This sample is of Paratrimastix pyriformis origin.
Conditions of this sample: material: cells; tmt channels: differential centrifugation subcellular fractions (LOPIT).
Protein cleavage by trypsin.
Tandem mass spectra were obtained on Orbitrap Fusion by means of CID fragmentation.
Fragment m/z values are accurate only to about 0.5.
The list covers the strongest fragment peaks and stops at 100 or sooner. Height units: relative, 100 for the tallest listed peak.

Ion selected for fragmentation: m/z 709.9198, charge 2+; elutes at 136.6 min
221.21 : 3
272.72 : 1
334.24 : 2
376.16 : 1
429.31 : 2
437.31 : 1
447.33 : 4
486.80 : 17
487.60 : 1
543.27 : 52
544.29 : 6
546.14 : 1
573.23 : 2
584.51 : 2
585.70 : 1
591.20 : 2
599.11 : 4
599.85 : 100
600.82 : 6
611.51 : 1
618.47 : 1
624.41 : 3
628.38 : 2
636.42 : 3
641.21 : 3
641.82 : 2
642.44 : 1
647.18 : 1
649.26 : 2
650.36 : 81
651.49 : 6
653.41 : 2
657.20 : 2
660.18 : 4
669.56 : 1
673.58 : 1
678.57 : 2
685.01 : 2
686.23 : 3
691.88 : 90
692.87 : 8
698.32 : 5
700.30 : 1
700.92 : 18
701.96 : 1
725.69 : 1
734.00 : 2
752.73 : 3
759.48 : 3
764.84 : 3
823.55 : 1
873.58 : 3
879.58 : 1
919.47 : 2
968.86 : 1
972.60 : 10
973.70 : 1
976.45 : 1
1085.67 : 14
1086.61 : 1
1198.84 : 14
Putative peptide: [+229.1629]-TIESVNVLITT
Probability: 90%
PTMs: a TMT 6/10/11-plex tag on the N-terminus
Chemical formula: C60[13C]4H112N13[15N]O21
Theoretical neutral mass: 1417.8231 Da
Mass error: +1.4 ppm
Intensity explained: 14%
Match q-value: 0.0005
Observed mass: 1417.825 Da
Peptide ends: one end was not made by the enzyme
Order not fixed by the main ion series: T1-N6
Fragment matches:
ion	m/z
y2	221.21
y3	334.24
y4	447.33
p-H2O^2+	700.92
b6	873.58
b7	972.60
b7 iso1	973.70
b8	1085.67
b8 iso1	1086.61
b9	1198.84